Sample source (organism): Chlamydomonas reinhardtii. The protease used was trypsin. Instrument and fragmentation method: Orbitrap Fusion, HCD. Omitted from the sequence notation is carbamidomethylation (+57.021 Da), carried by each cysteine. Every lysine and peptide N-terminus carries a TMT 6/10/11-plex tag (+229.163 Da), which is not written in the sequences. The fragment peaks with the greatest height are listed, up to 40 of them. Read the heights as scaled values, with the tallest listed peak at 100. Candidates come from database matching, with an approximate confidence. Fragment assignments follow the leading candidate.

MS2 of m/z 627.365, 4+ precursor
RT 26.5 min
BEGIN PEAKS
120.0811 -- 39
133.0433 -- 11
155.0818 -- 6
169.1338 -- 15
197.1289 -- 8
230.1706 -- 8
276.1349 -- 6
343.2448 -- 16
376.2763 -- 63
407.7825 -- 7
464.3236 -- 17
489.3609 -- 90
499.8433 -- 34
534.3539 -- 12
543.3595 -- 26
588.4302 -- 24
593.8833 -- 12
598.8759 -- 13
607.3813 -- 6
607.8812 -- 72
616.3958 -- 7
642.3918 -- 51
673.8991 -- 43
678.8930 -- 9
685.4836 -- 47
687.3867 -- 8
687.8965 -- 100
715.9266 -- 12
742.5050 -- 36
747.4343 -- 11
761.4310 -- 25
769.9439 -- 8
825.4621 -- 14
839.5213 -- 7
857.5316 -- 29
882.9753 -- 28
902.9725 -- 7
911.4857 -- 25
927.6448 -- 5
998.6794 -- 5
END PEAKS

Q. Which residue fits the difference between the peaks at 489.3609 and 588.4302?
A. The gap equals 99.0693 and corresponds to valine (V), which has a residue mass of 99.0684.

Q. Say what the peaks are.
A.
| m/z | ion |
|---|---|
| 687.8965 | b9 2+ |
| 489.3609 | y2 |
| 607.8812 | b8 2+ |
| 376.2763 | y1 |
| 685.4836 | y4 |
| 120.0811 | immonium F |
| 742.5050 | y5 |
| 499.8433 | b6 2+ |
| 857.5316 | y6 |
| 882.9753 | b12 2+ |
| 543.3595 | b7 2+ |
| 761.4310 | b10 2+ |
| 911.4857 | b13 2+ |
| 588.4302 | y3 |
| 464.3236 | b5 2+ |
| 343.2448 | y4 2+ |
| 169.1338 | int. PV-CO |
| 825.4621 | b11 2+ |
| 598.8759 | b8-H2O 2+ |
| 534.3539 | b7-H2O 2+ |
| 133.0433 | immonium C(cam) |
| 678.8930 | b9-H2O 2+ |
| 230.1706 | intact tag |
| 197.1289 | int. PV |
| 407.7825 | b4 2+ |
| 902.9725 | b13-NH3 2+ |
| 839.5213 | y6-H2O |
| 155.0818 | int. GP |
| 276.1349 | int. FQ |
| 998.6794 | b6 |
| 927.6448 | b5 |

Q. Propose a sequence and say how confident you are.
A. KGVALASECFQDGPVLK - 0.99

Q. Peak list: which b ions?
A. b4, b5, b6, b7, b8, b9, b10, b11, b12 and b13.

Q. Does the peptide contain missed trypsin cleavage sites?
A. 1 missed, following K1.

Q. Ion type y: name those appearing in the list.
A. y1, y2, y3, y4, y5 and y6.

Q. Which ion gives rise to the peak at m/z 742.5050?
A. The ion observed at m/z 742.5050 is y5. It represents the last 5 residues (GPVLK), charge 1+.